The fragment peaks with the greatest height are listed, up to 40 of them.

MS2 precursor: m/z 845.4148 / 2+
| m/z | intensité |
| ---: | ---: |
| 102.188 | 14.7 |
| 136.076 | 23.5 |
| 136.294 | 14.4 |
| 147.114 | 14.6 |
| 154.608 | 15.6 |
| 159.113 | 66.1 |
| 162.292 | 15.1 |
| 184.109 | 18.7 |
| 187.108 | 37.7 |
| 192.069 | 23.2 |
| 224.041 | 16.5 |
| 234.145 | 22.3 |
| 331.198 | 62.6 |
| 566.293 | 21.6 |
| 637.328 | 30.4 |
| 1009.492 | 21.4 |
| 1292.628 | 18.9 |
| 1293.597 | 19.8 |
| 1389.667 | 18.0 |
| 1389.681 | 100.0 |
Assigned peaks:
* 147.114 = y1
* 159.113 = a2
* 187.108 = b2
* 234.145 = y2
* 566.293 = b6
* 637.328 = y6
* 1292.628 = y12
* 1389.681 = y13
Proposed peptides:
1. SVNPPADSWVAFANSK - 0.99
PTMs: none | Elemental formula: C76H112N20O24 | Monoisotopic mass: 1688.8158 Da | Precursor mass error: -0.5 ppm | Matched intensity: 54% | Bond coverage: 7 of 15 | Order not fixed by the main ion series: S1-V2, P5-A6, D7-V10, A11-N14

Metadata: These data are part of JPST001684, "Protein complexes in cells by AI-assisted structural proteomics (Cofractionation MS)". Organism: Bacillus subtilis subsp. subtilis str. 168. Experimental condition: strain: 168. Proteolytic enzyme: trypsin. Measurements were performed with Q Exactive as the instrument.